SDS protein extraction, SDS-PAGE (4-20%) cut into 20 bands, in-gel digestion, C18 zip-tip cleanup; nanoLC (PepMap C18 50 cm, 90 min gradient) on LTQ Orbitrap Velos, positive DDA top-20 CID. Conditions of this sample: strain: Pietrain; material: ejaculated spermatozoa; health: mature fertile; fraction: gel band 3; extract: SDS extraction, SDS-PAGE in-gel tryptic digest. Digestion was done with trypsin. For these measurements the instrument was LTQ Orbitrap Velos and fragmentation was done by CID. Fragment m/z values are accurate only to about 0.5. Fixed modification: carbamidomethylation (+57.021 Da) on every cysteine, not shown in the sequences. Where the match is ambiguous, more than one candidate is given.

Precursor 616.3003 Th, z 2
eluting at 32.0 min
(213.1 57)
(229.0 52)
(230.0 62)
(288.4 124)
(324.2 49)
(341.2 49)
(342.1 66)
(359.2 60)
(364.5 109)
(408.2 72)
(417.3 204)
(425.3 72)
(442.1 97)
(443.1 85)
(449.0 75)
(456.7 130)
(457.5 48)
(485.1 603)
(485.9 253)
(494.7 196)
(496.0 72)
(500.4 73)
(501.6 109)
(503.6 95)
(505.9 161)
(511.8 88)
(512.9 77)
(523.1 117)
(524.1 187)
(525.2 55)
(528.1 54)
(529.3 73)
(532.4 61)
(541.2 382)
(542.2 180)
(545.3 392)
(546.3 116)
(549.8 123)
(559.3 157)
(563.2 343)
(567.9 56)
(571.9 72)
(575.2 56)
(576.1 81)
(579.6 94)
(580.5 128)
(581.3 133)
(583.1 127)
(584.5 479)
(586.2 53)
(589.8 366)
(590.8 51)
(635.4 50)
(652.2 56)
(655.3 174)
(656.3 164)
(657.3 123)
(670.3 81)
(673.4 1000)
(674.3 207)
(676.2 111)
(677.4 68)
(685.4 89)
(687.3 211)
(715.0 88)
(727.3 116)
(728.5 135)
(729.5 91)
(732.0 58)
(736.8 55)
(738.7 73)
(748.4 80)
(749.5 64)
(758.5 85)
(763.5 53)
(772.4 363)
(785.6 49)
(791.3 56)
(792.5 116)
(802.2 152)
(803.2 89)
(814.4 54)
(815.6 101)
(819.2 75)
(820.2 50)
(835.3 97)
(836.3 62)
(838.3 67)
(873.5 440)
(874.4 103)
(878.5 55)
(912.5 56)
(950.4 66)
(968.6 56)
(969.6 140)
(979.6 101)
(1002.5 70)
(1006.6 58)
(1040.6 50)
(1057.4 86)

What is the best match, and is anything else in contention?
DNETVQQELR
Probability correct: 99%

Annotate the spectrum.
213.1 b2-NH3; 230.0 b2; 341.2 b3-H2O; 342.1 b3-NH3; 359.2 b3; 417.3 y3; 442.1 b4-H2O; 541.2 b5-H2O; 545.3 y4; 546.3 y4 13C; 559.3 b5; 655.3 y5-H2O; 670.3 b6-NH3; 673.4 y5; 674.3 y5 13C; 687.3 b6; 772.4 y6; 873.5 y7; 874.4 y7 13C; 1002.5 y8; 1057.4 b9

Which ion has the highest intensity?
The ion y5 gives the peak at m/z 673.4; it corresponds to the last 5 residues (QQELR), charge 1+.

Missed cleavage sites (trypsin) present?
There are none.

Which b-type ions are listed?
b2, b3, b5, b6 and b9.